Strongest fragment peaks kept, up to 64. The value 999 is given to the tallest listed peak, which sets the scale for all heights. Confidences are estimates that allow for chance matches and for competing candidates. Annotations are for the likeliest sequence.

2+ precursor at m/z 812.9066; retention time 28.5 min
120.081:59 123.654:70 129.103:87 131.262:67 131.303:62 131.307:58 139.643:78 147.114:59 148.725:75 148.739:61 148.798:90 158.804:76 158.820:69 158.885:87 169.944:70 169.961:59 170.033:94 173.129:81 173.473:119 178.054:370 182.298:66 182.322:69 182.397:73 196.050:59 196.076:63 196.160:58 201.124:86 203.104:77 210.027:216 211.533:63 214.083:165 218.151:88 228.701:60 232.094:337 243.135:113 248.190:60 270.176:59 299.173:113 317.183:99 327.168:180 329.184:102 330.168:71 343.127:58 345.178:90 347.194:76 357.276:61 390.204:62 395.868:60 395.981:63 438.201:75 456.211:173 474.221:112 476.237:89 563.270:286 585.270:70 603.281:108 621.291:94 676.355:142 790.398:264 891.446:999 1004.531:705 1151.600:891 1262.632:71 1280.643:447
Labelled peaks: 120.081 -> Imm-F; 129.103 -> y1-H2O; 147.114 -> y1; 201.124 -> y2-NH3; 214.083 -> b3-H2O; 218.151 -> y2; 232.094 -> b3; 243.135 -> LE internal; 317.183 -> a4; 327.168 -> b4-H2O; 329.184 -> y3-H2O; 330.168 -> y3-NH3; 345.178 -> b4; 347.194 -> y3; 390.204 -> LEF internal; 456.211 -> b5-H2O; 474.221 -> b5; 476.237 -> y4; 563.270 -> y5; 603.281 -> b6-H2O; 621.291 -> b6; 676.355 -> y6; 790.398 -> y7; 891.446 -> y8; 1004.531 -> y9; 1151.600 -> y10; 1262.632 -> y11-H2O; 1280.643 -> y11
Sequence: SGSLEFITNLSEEAK
Estimated probability: 0.99
Mods: none
Calculated monoisotopic mass: 1623.7992 Da
Share of listed intensity explained: 67%
Backbone bonds with an ion: 12 of 14
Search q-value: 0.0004
Neutral mass: 1623.799 Da

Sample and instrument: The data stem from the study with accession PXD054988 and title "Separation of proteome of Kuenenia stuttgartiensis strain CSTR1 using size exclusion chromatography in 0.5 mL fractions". The sample derives from Candidatus Kuenenia stuttgartensis. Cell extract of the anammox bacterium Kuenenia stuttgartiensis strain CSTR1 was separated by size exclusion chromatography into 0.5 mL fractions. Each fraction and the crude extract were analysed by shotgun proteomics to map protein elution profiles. Cleavage enzyme: trypsin. Recorded with HCD fragmentation (instrument: Orbitrap Fusion).